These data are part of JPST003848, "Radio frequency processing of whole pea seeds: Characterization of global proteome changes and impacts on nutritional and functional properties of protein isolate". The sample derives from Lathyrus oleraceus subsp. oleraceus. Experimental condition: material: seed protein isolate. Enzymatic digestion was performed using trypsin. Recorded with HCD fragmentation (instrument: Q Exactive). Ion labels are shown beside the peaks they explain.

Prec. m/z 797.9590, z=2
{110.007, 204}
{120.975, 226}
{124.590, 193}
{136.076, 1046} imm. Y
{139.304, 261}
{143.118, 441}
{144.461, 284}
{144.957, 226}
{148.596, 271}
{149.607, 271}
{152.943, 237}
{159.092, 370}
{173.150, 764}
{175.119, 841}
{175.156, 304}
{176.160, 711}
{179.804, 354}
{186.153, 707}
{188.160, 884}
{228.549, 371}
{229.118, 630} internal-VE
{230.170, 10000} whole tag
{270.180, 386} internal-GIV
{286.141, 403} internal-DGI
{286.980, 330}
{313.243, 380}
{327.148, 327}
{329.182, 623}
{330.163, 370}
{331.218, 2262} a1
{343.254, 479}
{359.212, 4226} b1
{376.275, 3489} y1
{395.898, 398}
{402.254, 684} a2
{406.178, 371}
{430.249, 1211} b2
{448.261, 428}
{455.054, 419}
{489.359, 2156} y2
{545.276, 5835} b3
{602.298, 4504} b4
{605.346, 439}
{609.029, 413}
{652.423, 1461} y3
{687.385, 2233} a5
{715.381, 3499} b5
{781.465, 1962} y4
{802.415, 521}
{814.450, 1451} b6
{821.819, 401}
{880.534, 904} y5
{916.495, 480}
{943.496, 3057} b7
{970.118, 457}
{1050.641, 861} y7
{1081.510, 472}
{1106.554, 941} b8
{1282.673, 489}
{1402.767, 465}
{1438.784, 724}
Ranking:
1. [TMT6plex]-EADGIVEYLK[TMT6plex] - very high
Mods: a TMT 6/10/11-plex tag on the N-terminus and a TMT 6/10/11-plex tag on K10 | Theoretical neutral mass: 1593.9020 Da | Mass error: +0.9 ppm | Share of listed intensity explained: 76% | Backbone bonds with an ion: 9 of 9 | Protein match: Protein disulfide-isomerase (KIW84_052612, A0A9D4WP68) | Location: 129-138 | Protein's organism: Pisum sativum | Measured neutral mass: 1593.903 Da | Order not fixed by the main ion series: none